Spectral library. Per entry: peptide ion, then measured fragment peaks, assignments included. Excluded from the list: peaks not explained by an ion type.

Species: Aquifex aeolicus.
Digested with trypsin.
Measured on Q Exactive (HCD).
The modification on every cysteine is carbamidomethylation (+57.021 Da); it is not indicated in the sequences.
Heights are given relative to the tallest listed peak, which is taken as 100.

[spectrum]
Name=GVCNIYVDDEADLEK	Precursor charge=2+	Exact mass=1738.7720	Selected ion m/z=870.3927
157.097 ... 7 "b2"
200.139 ... 3 "internal-NI-CO"
228.134 ... 3 "internal-NI"
229.118 ... 2 "internal-DL"
245.076 ... 2 "internal-DE"
247.086 ... 3 "internal-CN-CO"
258.145 ... 4 "y2-H2O"
260.107 ... 2 "internal-VC"
275.081 ... 31 "internal-CN"
276.155 ... 5 "y2"
289.133 ... 1 "a3"
316.114 ... 2 "internal-DEA"
317.128 ... 16 "b3"
358.160 ... 1 "internal-DLE"
360.102 ... 1 "internal-DDE"
388.164 ... 17 "internal-CNI"
389.239 ... 10 "y3"
414.143 ... 9 "b4-NH3"
429.200 ... 2 "internal-EADL"
487.233 ... 1 "internal-VCNI"
504.267 ... 8 "y4"
516.259 ... 13 "a5"
527.229 ... 14 "b5-NH3"
544.254 ... 16 "b5"
551.230 ... 3 "internal-CNIY"
575.305 ... 10 "y5"
679.322 ... 2 "a6"
690.289 ... 5 "b6-NH3"
704.342 ... 9 "y6"
707.322 ... 4 "b6"
789.352 ... 1 "b7-NH3"
819.372 ... 11 "y7"
861.882 ... 2 "precursor-NH3++"
916.389 ... 2 "y8-H2O"
934.398 ... 37 "y8"
1015.461 ... 2 "y9-H2O"
1033.467 ... 39 "y9"
1178.516 ... 2 "y10-H2O"
1196.529 ... 100 "y10"
1309.611 ... 16 "y11"
1423.655 ... 13 "y12"
1583.678 ... 4 "y13"
Probability: 99%

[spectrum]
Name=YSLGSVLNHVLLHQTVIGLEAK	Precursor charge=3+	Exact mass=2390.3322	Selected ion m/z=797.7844
171.112 ... 11 "internal-LG"
199.180 ... 17 "internal-LL-CO"
201.123 ... 14 "y2-NH3"
218.150 ... 53 "y2"
223.107 ... 60 "a2"
227.175 ... 23 "internal-LL"
233.092 ... 26 "b2-H2O"
251.102 ... 73 "b2"
258.144 ... 13 "internal-SLG"
329.183 ... 11 "y3-H2O"
346.176 ... 33 "b3-H2O"
347.190 ... 17 "y3"
517.297 ... 42 "y5"
548.312 ... 28 "y10++"
630.383 ... 33 "y6"
676.723 ... 15 "y19+++"
677.060 ... 21 "y19+++ M+1"
714.418 ... 44 "y20+++"
729.451 ... 16 "y7"
743.434 ... 22 "y21+++"
779.457 ... 27 "y14++"
830.500 ... 46 "y8"
836.481 ... 30 "y15++"
872.488 ... 11 "b16-H2O++"
893.023 ... 56 "y16++"
933.547 ... 16 "y17-H2O++"
941.528 ... 17 "y9-NH3"
942.554 ... 33 "y17++"
958.557 ... 39 "y9"
966.540 ... 11 "b18++"
986.075 ... 30 "y18++"
1006.079 ... 27 "y19-NH3++"
1014.585 ... 100 "y19++"
1071.126 ... 46 "y20++"
1095.620 ... 42 "y10"
1114.638 ... 28 "y21++"
1183.652 ... 15 "b11"
1208.700 ... 20 "y11"
1296.739 ... 13 "b12"
1297.743 ... 14 "b12 M+1"
1321.786 ... 29 "y12"
Probability: 99%

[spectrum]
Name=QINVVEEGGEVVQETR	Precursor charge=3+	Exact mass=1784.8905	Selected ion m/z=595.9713
159.076 ... 3 "internal-EG-CO"
171.149 ... 10 "internal-VV-CO"
175.119 ... 12 "y1"
186.123 ... 3 "internal-NV-CO"
187.071 ... 16 "internal-EG"
199.144 ... 6 "internal-VV"
201.124 ... 7 "internal-VE-CO"
214.119 ... 5 "internal-NV"
214.155 ... 9 "a2"
228.134 ... 9 "internal-IN"
229.118 ... 8 "internal-VE"
241.083 ... 6 "internal-EE-H2O"
242.150 ... 5 "b2"
244.093 ... 15 "internal-EGG"
259.092 ... 6 "internal-EE"
267.137 ... 3 "y4++"
276.167 ... 25 "y2"
313.187 ... 5 "internal-NVV"
316.671 ... 7 "y5++"
327.203 ... 4 "internal-INV"
338.182 ... 4 "b3-H2O"
339.166 ... 11 "b3-NH3"
356.193 ... 10 "b3"
357.180 ... 3 "internal-VQE"
373.136 ... 3 "internal-EEGG"
387.197 ... 3 "y3-H2O"
405.209 ... 19 "y3"
427.266 ... 4 "a4"
437.254 ... 9 "b4-H2O"
438.234 ... 15 "b4-NH3"
455.262 ... 20 "b4"
515.254 ... 13 "y4-H2O"
516.243 ... 10 "y4-NH3"
533.268 ... 75 "y4"
536.320 ... 6 "b5-H2O"
537.306 ... 10 "b5-NH3"
554.331 ... 12 "b5"
615.310 ... 3 "y5-NH3"
632.336 ... 100 "y5"
665.363 ... 6 "b6-H2O"
683.374 ... 11 "b6"
731.404 ... 44 "y6"
812.414 ... 6 "b7"
860.450 ... 12 "y7"
869.435 ... 3 "b8"
908.452 ... 4 "b9-H2O"
917.466 ... 12 "y8"
926.463 ... 8 "b9"
974.487 ... 16 "y9"
1037.490 ... 9 "b10-H2O"
1055.497 ... 14 "b10"
1103.534 ... 6 "y10"
Probability: 99%

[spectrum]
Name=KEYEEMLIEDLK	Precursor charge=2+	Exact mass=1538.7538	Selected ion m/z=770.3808
240.134 ... 56 "b2-H2O"
241.117 ... 14 "b2-NH3"
242.187 ... 12 "y2-H2O"
258.144 ... 21 "b2"
260.197 ... 100 "y2"
375.224 ... 23 "y3"
403.199 ... 16 "b3-H2O"
421.208 ... 19 "b3"
504.269 ... 34 "y4"
617.350 ... 33 "y5"
730.439 ... 24 "y6"
810.330 ... 17 "b6"
861.479 ... 36 "y7"
923.424 ... 60 "b7"
990.510 ... 28 "y8"
1036.511 ... 35 "b8"
1119.562 ... 30 "y9"
1280.576 ... 57 "b10"
1282.619 ... 82 "y10"
1393.653 ... 17 "b11"
1411.665 ... 52 "y11"
Probability: 99%